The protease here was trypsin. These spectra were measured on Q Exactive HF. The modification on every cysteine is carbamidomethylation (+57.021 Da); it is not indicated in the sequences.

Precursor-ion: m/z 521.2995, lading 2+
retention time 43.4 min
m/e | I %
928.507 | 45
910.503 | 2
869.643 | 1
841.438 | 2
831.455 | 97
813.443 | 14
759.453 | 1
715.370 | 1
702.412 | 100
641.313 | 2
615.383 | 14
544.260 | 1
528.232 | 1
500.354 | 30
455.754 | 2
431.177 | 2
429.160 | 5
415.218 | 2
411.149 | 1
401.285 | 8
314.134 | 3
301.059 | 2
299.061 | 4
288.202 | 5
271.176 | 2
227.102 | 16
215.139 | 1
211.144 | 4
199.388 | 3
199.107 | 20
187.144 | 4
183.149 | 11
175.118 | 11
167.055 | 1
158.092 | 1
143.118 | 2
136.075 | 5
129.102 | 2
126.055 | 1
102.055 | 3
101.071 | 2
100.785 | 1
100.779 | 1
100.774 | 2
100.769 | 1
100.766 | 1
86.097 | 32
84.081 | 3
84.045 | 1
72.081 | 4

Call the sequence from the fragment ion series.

The precursor ion at m/z 521.2995 carries charge 2+, so its neutral mass is 1040.584 Da.

y ladder as read from the C-terminus, with water plus a proton (19.018) as the base:
y1 175.118: +156.100 = R
y2 288.202: +113.084 = L/I
y3 401.285: +113.083 = L/I
y4 500.354: +99.069 = V
y5 615.383: +115.029 = D
y6 702.412: +87.029 = S
y7 831.455: +129.043 = E
y8 928.507: +97.052 = P
Subtracting the last y ion from MH+: 113.08 = L/I

Take a proton (1.007) as the start and read the b series from the N-terminus:
b2 211.144: +210.137 = a gap that may be L/I + P (this step gives no order)
b 641.313: +430.169 = an unassigned stretch
How far from the last b ion to MH+ minus water? 382.27 = an unassigned stretch

The peptide LPESDVIIR is the match, with a theoretical mass of 1040.587 Da. The masses do not tell L from I, so that choice is not read from the ladders.

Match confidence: confident
Ion assignments:
- 72.081: immonium V
- 84.045: immonium E-H2O
- 86.097: immonium L/I
- 102.055: immonium E
- 158.092: y1-NH3
- 175.118: y1
- 183.149: a2
- 199.107: internal-PE-CO
- 211.144: b2
- 227.102: internal-PE
- 271.176: y2-NH3
- 288.202: y2
- 314.134: internal-PES
- 401.285: y3
- 415.218: internal-SDVI
- 429.160: internal-PESD
- 431.177: internal-ESDV
- 455.754: y8-H2O^2+
- 500.354: y4
- 528.232: internal-PESDV
- 615.383: y5
- 641.313: b6
- 702.412: y6
- 813.443: y7-H2O
- 831.455: y7
- 910.503: y8-H2O
- 928.507: y8